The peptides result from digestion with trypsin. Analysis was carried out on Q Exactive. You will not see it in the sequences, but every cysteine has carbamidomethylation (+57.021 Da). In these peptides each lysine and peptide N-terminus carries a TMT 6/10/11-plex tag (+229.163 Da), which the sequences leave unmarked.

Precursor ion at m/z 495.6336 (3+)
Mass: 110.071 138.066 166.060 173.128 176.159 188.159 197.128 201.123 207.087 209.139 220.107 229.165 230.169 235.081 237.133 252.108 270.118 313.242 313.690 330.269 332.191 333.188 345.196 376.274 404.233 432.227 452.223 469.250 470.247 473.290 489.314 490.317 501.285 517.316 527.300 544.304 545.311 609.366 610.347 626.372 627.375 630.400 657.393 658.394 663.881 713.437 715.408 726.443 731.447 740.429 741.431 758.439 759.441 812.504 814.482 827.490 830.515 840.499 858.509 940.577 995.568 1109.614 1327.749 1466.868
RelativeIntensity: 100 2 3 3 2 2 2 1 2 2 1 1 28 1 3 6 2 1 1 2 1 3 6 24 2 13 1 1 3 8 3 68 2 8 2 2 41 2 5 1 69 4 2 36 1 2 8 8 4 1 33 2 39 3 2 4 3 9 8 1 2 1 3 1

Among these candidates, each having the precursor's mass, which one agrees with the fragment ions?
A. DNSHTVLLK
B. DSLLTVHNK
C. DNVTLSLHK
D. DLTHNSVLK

Option B.

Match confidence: 99%
Labelled peaks: [(376.27, "y1"), (490.32, "y2"), (627.38, "y3"), (726.44, "y4"), (827.49, "y5"), (940.58, "y6"), (345.20, "b1"), (432.23, "b2"), (545.31, "b3"), (658.39, "b4"), (759.44, "b5"), (858.51, "b6"), (995.57, "b7"), (1109.61, "b8"), (473.29, "y2-NH3"), (609.37, "y3-H2O"), (610.35, "y3-NH3"), (527.30, "b3-H2O"), (741.43, "b5-H2O"), (840.50, "b6-H2O"), (404.23, "a2"), (517.32, "a3"), (630.40, "a4"), (731.45, "a5"), (830.52, "a6"), (173.13, "int(SL-CO)"), (201.12, "int(SL)"), (209.14, "int(VH-CO)"), (237.13, "int(VH)"), (252.11, "int(HN)"), (452.22, "int(TVHN)"), (110.07, "immonium H"), (230.17, "cleaved tag")]